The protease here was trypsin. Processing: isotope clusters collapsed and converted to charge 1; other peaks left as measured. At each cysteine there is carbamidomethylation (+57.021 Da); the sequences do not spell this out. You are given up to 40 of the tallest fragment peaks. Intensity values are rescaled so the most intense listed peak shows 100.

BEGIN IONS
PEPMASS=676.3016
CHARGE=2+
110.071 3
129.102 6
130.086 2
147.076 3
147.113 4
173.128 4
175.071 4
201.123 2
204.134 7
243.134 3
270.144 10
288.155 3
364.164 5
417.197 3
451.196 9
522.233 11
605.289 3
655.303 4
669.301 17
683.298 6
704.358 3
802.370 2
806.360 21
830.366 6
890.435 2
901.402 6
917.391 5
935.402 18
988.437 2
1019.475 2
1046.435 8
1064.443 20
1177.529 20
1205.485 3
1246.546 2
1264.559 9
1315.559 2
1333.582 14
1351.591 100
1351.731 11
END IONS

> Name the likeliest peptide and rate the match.
SSLEEHFASCGK 0.99

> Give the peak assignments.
[(110.071, "immonium H"), (129.102, "y1-H2O+"), (130.086, "y1-NH3+"), (147.076, "a2+"), (147.113, "y1+"), (173.128, "SL-CO internal"), (175.071, "b2+"), (201.123, "SL internal"), (204.134, "y2+"), (243.134, "LE internal"), (270.144, "b3-H2O+"), (288.155, "b3+"), (364.164, "y3+"), (417.197, "b4+"), (451.196, "y4+"), (522.233, "y5+"), (655.303, "a6+"), (669.301, "y6+"), (683.298, "b6+"), (802.370, "a7+"), (806.360, "y7+"), (830.366, "b7+"), (901.402, "b8+"), (917.391, "y8-H2O+"), (935.402, "y8+"), (988.437, "b9+"), (1046.435, "y9-H2O+"), (1064.443, "y9+"), (1177.529, "y10+"), (1205.485, "b11+"), (1246.546, "y11-H2O+"), (1264.559, "y11+"), (1351.591, "precursor+")]

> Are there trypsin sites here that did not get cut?
No missed cleavages.

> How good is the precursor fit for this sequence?
The mass error is +0.9 ppm, as the calculated m/z is 676.3010.